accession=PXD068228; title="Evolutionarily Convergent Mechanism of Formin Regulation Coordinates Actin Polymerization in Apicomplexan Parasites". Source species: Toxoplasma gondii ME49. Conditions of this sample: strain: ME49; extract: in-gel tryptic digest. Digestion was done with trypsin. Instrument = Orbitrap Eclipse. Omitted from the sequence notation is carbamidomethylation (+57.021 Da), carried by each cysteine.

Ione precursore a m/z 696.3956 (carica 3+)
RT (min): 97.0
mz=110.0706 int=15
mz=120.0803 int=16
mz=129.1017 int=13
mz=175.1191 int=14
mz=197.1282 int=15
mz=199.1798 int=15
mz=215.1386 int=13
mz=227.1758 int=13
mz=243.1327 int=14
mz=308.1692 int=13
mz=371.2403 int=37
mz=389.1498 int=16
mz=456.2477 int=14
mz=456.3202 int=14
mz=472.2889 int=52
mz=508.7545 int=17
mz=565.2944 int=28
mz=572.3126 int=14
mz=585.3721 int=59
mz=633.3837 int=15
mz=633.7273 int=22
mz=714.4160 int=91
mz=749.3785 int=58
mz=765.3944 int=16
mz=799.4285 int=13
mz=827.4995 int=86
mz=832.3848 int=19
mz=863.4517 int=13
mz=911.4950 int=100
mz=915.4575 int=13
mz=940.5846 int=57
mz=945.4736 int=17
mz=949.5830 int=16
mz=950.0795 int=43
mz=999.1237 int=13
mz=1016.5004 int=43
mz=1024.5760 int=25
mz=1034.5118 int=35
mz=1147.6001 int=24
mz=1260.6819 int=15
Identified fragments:
175.1191	y1
371.2403	y3
472.2889	y4
585.3721	y5
714.4160	y6
827.4995	y7
940.5846	y8
308.1692	b3
749.3785	b7
1034.5118	b10
1147.6001	b11
1260.6819	b12
915.4575	b9-H2O
1016.5004	b10-H2O
508.7545	b10-H2O++
565.2944	b11-H2O++
197.1282	internal-PV
199.1798	internal-IL-CO
215.1386	internal-TI
227.1758	internal-IL
243.1327	internal-LE
110.0706	immonium H
First choice: VAHPACLPSTILLELTPVR
Confidence: 0.99
Molecular formula: C94H159N25O26S
Theoretical neutral mass: 2086.1609 Da
Error: +2.0 ppm
Share of listed intensity explained: 65%
Cleavages seen: 10 of 18
Organism: Toxoplasma gondii